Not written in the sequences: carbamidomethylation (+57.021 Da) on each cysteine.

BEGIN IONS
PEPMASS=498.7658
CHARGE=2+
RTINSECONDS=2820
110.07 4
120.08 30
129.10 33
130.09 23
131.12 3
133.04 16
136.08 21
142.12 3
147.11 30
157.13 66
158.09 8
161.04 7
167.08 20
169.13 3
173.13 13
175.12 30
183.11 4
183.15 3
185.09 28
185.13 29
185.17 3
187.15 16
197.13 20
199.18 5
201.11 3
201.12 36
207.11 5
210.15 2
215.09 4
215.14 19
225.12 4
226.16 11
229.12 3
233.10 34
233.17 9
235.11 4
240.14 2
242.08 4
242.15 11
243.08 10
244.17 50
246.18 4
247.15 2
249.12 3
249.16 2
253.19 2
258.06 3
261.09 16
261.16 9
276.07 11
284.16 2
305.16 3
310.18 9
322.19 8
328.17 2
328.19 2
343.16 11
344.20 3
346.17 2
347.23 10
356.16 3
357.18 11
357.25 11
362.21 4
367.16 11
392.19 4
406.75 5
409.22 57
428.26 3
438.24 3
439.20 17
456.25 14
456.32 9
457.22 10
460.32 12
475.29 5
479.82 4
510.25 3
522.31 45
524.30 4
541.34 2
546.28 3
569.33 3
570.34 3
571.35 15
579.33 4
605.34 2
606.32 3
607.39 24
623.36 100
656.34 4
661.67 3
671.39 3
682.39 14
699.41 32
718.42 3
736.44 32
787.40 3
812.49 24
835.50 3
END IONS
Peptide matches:
- EMITLSFR (confident, 99%)
Modified residues: none
Molecular formula: C44H73N11O13S
Calculated mass: 995.5110 Da
Precursor error: +6.1 ppm
Neutral mass: 995.517 Da
Order not fixed by the main ion series: E1-M2
Assignments:
* 175.12 = y1
* 322.19 = y2
* 409.22 = y3
* 522.31 = y4
* 623.36 = y5
* 736.44 = y6
* 261.09 = b2
* 158.09 = y1-NH3
* 305.16 = y2-NH3
* 605.34 = y5-H2O
* 606.32 = y5-NH3
* 243.08 = b2-H2O
* 356.16 = b3-H2O
* 457.22 = b4-H2O
* 233.10 = a2
* 120.08 = immonium F

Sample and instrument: The sample analysed here came from Homo sapiens. Enzyme: trypsin. Fragmentation mode: HCD.